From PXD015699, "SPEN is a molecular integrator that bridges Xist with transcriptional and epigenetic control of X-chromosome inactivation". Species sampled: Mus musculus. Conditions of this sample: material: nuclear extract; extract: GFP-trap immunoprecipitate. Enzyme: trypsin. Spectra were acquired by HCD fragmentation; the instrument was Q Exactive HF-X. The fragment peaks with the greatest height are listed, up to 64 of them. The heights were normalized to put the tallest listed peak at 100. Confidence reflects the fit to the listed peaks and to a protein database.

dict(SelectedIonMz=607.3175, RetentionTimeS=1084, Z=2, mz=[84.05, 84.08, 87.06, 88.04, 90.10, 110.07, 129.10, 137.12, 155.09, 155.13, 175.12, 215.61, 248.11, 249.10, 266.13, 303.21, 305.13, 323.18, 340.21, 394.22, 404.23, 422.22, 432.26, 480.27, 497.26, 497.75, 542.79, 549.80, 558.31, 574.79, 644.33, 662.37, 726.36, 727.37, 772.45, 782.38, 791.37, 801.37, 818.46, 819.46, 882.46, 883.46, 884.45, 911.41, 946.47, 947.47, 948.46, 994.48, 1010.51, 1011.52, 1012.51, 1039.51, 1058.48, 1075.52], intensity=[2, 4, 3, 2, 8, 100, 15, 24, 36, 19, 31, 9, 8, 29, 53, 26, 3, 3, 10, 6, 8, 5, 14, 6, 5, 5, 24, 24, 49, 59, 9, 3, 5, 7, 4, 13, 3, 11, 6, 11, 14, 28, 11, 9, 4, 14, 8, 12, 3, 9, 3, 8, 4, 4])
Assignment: DRNLAPDEKR (confident, 99%)
Formula: C49H84N18O18
Calculated mass: 1212.6211 Da
Mass error: -0.5 ppm
Explained intensity: 19%
Cleavages seen: 5 of 9
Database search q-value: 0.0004
Assigned peaks: 175.12 (y1); 303.21 (y2); 549.80 (y9++); 432.26 (y3); 782.38 (b7); 911.41 (b8); 1011.52 (a9); 644.33 (y5); 1039.51 (b9); 84.08 (K-NH3 immonium); 87.06 (N immonium); 88.04 (a1); 84.05 (E-H2O immonium)